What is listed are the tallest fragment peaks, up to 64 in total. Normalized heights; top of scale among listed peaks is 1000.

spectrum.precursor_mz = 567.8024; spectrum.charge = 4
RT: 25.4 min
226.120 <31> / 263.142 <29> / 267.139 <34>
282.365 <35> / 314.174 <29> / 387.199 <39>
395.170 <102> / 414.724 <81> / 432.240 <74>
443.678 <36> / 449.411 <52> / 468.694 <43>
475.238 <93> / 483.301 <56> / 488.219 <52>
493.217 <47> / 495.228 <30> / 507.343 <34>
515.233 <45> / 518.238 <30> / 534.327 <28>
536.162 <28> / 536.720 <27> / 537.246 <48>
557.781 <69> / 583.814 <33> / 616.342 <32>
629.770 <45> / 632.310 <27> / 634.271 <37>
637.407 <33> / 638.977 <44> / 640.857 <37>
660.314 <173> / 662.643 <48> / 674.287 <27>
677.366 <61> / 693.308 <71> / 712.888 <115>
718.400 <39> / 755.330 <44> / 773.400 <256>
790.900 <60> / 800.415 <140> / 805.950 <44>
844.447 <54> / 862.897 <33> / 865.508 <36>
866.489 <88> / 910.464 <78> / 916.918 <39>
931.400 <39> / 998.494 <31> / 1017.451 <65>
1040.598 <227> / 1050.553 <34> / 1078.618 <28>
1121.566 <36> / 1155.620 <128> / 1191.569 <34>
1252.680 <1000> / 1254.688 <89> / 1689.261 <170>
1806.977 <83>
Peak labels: 1040.598 y9 | 1155.620 y10 | 1252.680 y11 | 712.888 y13^2+ | 395.170 b4 | 660.314 b7 | 773.400 b8 | 387.199 b8^2+ | 844.447 b9 | 790.900 b17^2+ | 865.508 y7-17 | 998.494 b11-18
Interpretation: AAHDPPALATAPDGTPPRLPFR (prob. 0.90)
Modifications: none | Precursor error: -0.3 ppm | Protein match: Heparan sulfate glucosamine 3-O-sulfotransferase 3B1 (HS3ST3B1, Q9Y662) | Location: 70-91 | Taxon: Homo sapiens | Measured neutral mass: 2267.180 Da | Residues whose order the peaks leave open: A1-D4, P5-A7, T10-A11, G14-P17, R18-R22

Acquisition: Sampled organism(s): Homo sapiens. Digestion enzyme: trypsin. Instrument used: maXis.